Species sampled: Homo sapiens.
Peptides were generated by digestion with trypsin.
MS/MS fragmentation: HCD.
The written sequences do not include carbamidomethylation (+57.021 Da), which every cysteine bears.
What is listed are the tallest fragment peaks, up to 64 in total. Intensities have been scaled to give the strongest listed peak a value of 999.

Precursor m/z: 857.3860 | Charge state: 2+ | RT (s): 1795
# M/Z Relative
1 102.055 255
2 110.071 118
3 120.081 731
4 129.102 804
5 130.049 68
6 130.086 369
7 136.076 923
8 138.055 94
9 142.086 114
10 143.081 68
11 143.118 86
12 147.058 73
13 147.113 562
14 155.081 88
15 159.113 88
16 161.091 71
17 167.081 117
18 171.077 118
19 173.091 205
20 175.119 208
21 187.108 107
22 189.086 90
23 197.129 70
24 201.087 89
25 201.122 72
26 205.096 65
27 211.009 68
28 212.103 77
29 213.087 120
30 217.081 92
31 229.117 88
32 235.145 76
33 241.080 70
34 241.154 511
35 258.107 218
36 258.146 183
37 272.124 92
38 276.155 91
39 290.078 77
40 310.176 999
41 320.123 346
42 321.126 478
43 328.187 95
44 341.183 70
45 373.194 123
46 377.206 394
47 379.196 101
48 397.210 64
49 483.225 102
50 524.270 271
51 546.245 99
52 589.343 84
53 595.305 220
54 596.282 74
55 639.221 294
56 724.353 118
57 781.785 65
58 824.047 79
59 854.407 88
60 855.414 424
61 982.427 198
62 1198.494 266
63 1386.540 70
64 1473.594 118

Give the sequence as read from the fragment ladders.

With a charge of 2+, the precursor at m/z 857.3860 amounts to 1712.757 Da as a neutral molecule.

y series from the C-terminal end, starting value H2O + H+ (19.018):
y1 147.113: +128.095 = K
y2 276.155: +129.042 = E
y3 377.206: +101.051 = T
y4 524.270: +147.064 = F
y5 595.305: +71.035 = A
y6 724.353: +129.048 = E
y8 982.427: +258.074 = a mass that would fit E + E
y10 1198.494: +216.067 = maybe D + T, or E + S; order not shown
y(n) 1473.594: +275.100 = maybe M(+15.99) + Q; order not shown
Going from the last y ion to the whole peptide (MH+): 240.17 = a stretch that the mass alone does not identify

Take a proton (1.007) as the start and read the b series from the N-terminus:
b1 142.086: +141.079 = V with the terminal +42.01
b2 241.154: +99.068 = V
b3 328.187: +87.033 = S

The complement of y 1198.494 lies 188.09 from b 328.187: maybe S + T; order not shown

These singly charged ions give only part of the sequence: [+42.0106]-VVS[gap 188.09][gap 216.067][gap 258.074]EAFTEK.

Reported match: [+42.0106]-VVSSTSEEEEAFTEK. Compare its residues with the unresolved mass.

188.09: ST, 188.080 by calculation
216.067: SE, 216.075 by calculation
258.074: EE, 258.085 by calculation
The whole peptide comes to 1712.763 Da, against 1712.757 measured.

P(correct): 99%
Fragment annotation: 147.113 is y1 | 276.155 is y2 | 377.206 is y3 | 524.270 is y4 | 595.305 is y5 | 724.353 is y6 | 982.427 is y8 | 1198.494 is y10 | 1473.594 is y13 | 142.086 is b1 | 241.154 is b2 | 328.187 is b3 | 129.102 is y1-H2O | 130.086 is y1-NH3 | 258.146 is y2-H2O | 310.176 is b3-H2O | 397.210 is b4-H2O | 159.113 is internal VS-CO | 161.091 is internal ST-CO | 171.077 is internal ST-H2O | 173.091 is internal EA-CO | 187.108 is internal VS | 189.086 is internal ST | 201.087 is internal EA | 217.081 is internal SE | 102.055 is immonium E | 120.081 is immonium F